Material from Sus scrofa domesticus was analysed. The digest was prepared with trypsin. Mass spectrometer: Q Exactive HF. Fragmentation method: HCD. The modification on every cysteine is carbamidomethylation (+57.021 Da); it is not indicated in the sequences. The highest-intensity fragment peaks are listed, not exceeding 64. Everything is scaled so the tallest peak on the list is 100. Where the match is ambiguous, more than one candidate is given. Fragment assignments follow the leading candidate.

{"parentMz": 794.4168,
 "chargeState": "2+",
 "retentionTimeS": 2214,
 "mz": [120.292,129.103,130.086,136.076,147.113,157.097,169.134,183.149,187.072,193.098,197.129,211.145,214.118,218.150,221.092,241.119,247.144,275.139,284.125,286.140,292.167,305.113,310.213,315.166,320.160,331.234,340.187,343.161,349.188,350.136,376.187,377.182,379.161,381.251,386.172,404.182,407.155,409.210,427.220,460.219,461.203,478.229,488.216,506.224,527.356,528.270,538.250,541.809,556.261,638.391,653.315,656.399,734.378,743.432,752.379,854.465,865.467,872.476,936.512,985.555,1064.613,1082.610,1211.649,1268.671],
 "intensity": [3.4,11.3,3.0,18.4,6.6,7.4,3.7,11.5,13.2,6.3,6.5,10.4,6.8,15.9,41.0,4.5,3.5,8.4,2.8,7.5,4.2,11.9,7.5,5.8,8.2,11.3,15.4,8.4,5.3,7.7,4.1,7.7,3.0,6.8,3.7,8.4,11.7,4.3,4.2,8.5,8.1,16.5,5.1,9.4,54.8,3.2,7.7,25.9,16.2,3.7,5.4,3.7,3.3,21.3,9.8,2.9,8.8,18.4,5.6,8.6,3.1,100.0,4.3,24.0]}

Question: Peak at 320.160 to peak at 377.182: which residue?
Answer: The observed gap, 57.022, agrees with the residue mass of glycine (G), 57.021.

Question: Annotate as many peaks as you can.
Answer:
  147.11 y1 +K
  218.15 y2 +A
  331.23 y3 +I
  527.36 y5 +PV
  656.40 y6 +E
  743.43 y7 +S
  872.48 y8 +E
  985.56 y9 +L
  1082.61 y10 +P
  541.81 y10²⁺
  1211.65 y11 +E
  1268.67 y12 +G
  221.09 b2 +YG
  320.16 b3 +V
  377.18 b4 +G
  506.22 b5 +E
  129.10 y1-H2O
  130.09 y1-NH3
  638.39 y6-H2O
  854.47 y8-H2O
  488.22 b5-H2O
  193.10 a2
  292.17 a3
  349.19 a4
  478.23 a5
  157.10 int. GV
  169.13 int. PV-CO
  183.15 int. PL-CO
  187.07 int. GE
  197.13 int. PV
  211.15 int. PL
  214.12 int. GVG
  284.13 int. GEP
  286.14 int. VGE
  310.21 int. PVI
  340.19 int. EPL
  343.16 int. GVGE
  381.25 int. PVIA
  427.22 int. PLES
  556.26 int. PLESE
  653.32 int. PLESEP
  136.08 Y immonium

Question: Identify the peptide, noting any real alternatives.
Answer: YGVGEPLESEPVIAK (confidence 0.99)

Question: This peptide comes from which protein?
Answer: Titin (A0A480SN35), residues 17492 to 17506; number of other genes with the same peptide: 19.

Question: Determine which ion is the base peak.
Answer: Ion: y10. m/z: 1082.610. Corresponds to the last 10 residues (PLESEPVIAK), charge 1+.

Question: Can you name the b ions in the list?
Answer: b2, b3, b4 and b5.